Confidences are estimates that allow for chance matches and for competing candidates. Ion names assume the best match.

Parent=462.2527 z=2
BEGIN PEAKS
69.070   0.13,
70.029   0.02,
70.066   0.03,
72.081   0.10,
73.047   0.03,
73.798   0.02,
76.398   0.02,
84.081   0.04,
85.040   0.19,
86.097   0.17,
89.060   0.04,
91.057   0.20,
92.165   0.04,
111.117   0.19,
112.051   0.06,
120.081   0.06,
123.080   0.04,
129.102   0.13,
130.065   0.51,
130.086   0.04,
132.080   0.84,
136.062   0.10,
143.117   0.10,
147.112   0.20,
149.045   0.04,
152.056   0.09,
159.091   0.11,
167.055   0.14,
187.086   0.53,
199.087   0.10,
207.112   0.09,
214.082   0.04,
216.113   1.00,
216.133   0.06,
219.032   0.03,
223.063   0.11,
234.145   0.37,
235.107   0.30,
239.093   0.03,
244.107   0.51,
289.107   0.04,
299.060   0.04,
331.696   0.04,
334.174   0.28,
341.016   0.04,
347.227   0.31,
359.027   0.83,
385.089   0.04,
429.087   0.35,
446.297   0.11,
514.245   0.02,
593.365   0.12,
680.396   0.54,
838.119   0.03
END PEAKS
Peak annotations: 147.112 is y1 +K | 234.145 is y2 +S | 347.227 is y3 +L | 446.297 is y4 +V | 593.365 is y5 +F | 680.396 is y6 +S | 244.107 is b2 +GW | 129.102 is y1-H2O | 130.086 is y1-NH3 | 216.133 is y2-H2O | 331.696 is y6-H2O^2 | 216.113 is a2 | 334.174 is internal SFV | 72.081 is Imm-V | 84.081 is Imm-K-NH3 | 86.097 is Imm-L/I | 120.081 is Imm-F | 159.091 is Imm-W
Likeliest peptide: GWSFVLSK
Chance of being right: 0.99
Mods: none
Elemental formula: C45H66N10O11
Calculated monoisotopic mass: 922.4913 Da
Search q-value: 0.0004
Protein: Acylamino-acid-releasing enzyme (CCNA_02065, A0A0H3C9P9)
Taxon: Caulobacter vibrioides
Precursor neutral mass: 922.491 Da
Residues the ladder does not order: G1-W2

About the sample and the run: The sample was prepared from Caulobacter vibrioides NA1000. Experimental condition: strain: NA1000; material: cells; genotype: wild type; time: exponential phase; medium: PYE; extract: SCX fraction, IMAC phosphopeptide enrichment. Proteolytic enzyme: trypsin. Mass spectrometer: Q Exactive. Fragmentation method: HCD.